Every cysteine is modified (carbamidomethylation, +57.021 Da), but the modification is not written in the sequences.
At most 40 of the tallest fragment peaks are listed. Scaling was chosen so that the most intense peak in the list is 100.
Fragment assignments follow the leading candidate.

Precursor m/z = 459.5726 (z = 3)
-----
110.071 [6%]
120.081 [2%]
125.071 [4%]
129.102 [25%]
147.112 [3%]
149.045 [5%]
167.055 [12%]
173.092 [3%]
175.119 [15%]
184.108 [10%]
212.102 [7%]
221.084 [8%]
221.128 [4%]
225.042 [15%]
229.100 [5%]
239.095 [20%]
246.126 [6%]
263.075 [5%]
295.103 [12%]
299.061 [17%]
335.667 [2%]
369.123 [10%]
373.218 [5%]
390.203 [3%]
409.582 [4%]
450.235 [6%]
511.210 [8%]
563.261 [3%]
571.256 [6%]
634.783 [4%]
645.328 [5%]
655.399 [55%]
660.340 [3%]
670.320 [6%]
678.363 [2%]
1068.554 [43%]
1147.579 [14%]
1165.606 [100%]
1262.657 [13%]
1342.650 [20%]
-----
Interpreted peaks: 175.12 (y1+); 655.40 (y5+); 1068.55 (y9+); 1165.61 (y10+); 1262.66 (y11+); 212.10 (b2+); 184.11 (a2+); 511.21 (int. PPNSD)
Best match: NPPPNSDPNLRR - very likely, 90%
PTMs: none | Share of listed intensity explained: 51% | Backbone bonds with an ion: 5 of 11 | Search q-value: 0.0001

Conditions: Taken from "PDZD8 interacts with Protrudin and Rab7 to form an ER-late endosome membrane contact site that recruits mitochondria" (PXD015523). The sample under study is from Homo sapiens. Experimental condition: strain: HCT116; material: cells; treatment: DSP crosslinking; extract: immunoprecipitation, on-bead tryptic digest. The digestion used trypsin. Instrument of acquisition: Q Exactive Plus. These are deconvoluted peaks, so an ion of higher charge, the precursor included, can appear at its 1+ m/z.